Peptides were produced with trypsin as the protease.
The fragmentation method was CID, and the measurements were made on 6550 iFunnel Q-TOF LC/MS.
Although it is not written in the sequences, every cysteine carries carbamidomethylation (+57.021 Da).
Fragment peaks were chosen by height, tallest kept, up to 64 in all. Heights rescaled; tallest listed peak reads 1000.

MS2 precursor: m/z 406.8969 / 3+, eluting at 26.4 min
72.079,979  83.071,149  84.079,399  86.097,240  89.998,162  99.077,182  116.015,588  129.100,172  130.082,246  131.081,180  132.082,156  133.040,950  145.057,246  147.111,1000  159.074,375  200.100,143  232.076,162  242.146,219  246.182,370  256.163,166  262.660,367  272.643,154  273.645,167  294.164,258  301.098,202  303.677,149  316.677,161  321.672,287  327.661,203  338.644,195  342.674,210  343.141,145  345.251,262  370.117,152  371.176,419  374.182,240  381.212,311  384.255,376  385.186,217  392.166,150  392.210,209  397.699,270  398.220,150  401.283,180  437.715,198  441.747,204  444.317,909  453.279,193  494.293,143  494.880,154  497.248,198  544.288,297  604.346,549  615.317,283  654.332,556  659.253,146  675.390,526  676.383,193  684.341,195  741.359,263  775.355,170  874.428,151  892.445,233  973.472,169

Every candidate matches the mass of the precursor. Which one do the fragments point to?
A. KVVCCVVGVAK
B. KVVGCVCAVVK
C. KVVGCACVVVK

Answer: C
b and y ions matched in the spectrum: 2 for A, 9 for B and 13 for C.

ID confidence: 0.99
What each peak is: {"72.08": "imm. V", "84.08": "imm. K-17", "147.11": "y1", "246.18": "y2", "256.16": "int. VVG", "294.16": "y5-17^2+", "345.25": "y3", "384.26": "b4", "437.72": "b8^2+", "444.32": "y4", "544.29": "b5", "604.35": "y5", "615.32": "b6", "675.39": "y6", "775.36": "b7", "874.43": "b8", "892.45": "y8"}